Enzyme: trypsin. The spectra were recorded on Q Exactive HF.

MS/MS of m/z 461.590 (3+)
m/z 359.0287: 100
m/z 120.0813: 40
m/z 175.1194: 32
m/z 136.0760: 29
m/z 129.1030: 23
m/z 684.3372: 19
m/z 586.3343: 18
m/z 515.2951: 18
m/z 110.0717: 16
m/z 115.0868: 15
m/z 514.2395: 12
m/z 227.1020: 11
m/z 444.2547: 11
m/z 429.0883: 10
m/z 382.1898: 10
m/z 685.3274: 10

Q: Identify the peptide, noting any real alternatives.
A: HYVNLGIAAATPR (0.99)

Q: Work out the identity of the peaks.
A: 175.1194 (y1), 136.0760 (Imm-Y), 684.3372 (b6), 586.3343 (y6), 515.2951 (y5), 110.0717 (Imm-H), 514.2395 (b4), 444.2547 (y4), 382.1898 (b3-H2O)

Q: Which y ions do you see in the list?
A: y1, y4, y5 and y6.